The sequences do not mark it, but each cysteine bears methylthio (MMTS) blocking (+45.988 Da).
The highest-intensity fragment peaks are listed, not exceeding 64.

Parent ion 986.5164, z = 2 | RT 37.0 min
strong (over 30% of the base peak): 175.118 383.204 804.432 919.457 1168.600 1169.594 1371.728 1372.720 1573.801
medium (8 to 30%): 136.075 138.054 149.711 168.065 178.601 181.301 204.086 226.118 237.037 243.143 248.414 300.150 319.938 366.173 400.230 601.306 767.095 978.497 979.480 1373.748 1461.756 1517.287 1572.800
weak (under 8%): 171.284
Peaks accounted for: y1 +R at 175.12 | y3 +PQ at 400.23 | y6 +YQL at 804.43 | y7 +D at 919.46 | y11 at 1371.73 | b6 at 601.31 | b11 at 1168.60 | b14 +YQL at 1572.80 | y3-NH3 at 383.20 | int PQ at 226.12 | immonium Y at 136.08 | b11 13C at 1169.59 | y11 13C at 1372.72 | b14 13C at 1573.80
Leading candidate: ASASQRPIIEDYQLPQR
Estimated confidence: good
Modified residues: none
Monoisotopic mass: 1971.0174 Da
Mass error: +0.4 ppm
Species: Diaphorina citri

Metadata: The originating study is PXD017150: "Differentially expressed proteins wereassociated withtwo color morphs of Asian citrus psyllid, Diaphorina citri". Origin (species): Diaphorina citri. Proteolysis was carried out with trypsin. Acquisition was done on Q Exactive.